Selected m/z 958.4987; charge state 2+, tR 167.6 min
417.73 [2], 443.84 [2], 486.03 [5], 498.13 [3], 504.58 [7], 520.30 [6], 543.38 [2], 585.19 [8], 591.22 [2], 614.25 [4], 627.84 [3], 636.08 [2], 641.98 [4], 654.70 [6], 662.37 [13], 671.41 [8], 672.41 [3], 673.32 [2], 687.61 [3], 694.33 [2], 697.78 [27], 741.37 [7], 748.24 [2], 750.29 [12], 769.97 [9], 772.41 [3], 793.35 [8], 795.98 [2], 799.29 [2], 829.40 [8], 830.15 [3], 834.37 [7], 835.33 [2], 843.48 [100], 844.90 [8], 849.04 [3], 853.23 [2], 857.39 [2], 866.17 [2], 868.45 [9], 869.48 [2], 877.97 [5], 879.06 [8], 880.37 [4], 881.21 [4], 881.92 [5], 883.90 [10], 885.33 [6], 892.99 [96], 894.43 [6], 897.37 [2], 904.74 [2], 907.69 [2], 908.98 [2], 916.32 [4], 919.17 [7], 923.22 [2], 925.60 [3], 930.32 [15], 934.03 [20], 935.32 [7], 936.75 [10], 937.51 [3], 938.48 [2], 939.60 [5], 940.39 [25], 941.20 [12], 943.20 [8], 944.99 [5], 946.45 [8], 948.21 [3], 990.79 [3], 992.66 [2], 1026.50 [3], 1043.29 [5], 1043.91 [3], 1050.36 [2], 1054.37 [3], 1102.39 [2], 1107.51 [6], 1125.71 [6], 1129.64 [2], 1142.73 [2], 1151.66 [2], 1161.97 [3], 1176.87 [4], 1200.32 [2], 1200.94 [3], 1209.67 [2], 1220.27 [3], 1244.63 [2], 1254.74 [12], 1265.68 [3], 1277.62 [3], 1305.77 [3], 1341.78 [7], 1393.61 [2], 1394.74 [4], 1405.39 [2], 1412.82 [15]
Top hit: [TMT6plex]-HAFSPVASVESASGEVL, 99%
Modifications: a TMT 6/10/11-plex tag on the N-terminus
Chemical formula: C82[13C]4H135N20[15N]O28
Mass error: -3.2 ppm
Share of listed intensity explained: 40%
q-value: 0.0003
Protein match: Alpha-2-HS-glycoprotein (Ahsg, P24090)
Location: 306-322
Protein's organism: Rattus norvegicus
Annotation: b(3) 585.19 | y(7) 662.37 | b(15)++ 843.48 | b(6) 868.45 | b(6) isotope 869.48 | b(16)++ 892.99 | b(7) 939.60 | b(8) 1026.50 | b(9) 1125.71 | y(12)-H2O 1129.64 | y(13) 1244.63 | b(10) 1254.74 | b(11) 1341.78 | b(12)-H2O 1394.74 | b(12) 1412.82

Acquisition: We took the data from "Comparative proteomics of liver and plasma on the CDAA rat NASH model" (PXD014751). The material is from Rattus norvegicus. Experimental condition: strain: Han Wistar (RjHan:WI); time: 12 weeks on diet; diet: CDAA and CSAA animals mixed in one TMT plex. Proteolytic enzyme: trypsin. Instrument: Orbitrap Fusion Lumos; fragmentation: CID. Low-resolution MS/MS; allow 0.5 m/z on fragment masses.